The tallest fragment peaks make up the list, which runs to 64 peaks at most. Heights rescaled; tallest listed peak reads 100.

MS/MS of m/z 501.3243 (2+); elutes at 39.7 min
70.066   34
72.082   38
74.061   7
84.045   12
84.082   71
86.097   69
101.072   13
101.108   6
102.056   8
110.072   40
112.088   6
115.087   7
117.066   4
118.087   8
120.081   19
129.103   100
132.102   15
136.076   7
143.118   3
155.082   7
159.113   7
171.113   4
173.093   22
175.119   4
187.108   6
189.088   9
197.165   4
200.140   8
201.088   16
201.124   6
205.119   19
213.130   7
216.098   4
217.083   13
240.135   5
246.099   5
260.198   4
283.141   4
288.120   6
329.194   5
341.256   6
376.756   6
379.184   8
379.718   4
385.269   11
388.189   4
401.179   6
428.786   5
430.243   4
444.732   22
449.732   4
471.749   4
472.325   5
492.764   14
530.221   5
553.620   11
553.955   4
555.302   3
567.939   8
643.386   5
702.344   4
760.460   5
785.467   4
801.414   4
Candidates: {"KLVKSQISV": 0.95}
Chemical formula: C45H84N12O13 | Mass error: +6.0 ppm | Intensity explained: 33% | Bonds covered: 4 of 8 | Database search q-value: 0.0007 | Protein: Nucleolar protein 11 (NOL11, Q9H8H0) | Taxon: Homo sapiens | Order taken from the database: K1-L2, K4-I7
Peaks accounted for:
m/z 72.082: imm(V)
m/z 84.045: imm(Q-NH3)
m/z 84.082: imm(K-NH3)
m/z 86.097: imm(L/I)
m/z 101.072: imm(Q)
m/z 101.108: a1
m/z 118.087: y1
m/z 187.108: y2-H2O
m/z 205.119: y2
m/z 341.256: b3
m/z 643.386: y6-H2O
m/z 760.460: y7

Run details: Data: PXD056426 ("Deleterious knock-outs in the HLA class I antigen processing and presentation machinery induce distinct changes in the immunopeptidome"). Sample organism: Homo sapiens. Conditions of this sample: strain: HAP1; material: cultured cells; extract: HLA class I immunopeptides (W6/32 immunoprecipitation). No digest: the peptides were measured without adding a protease. Fragment spectra were generated by HCD and measured on Q Exactive HF.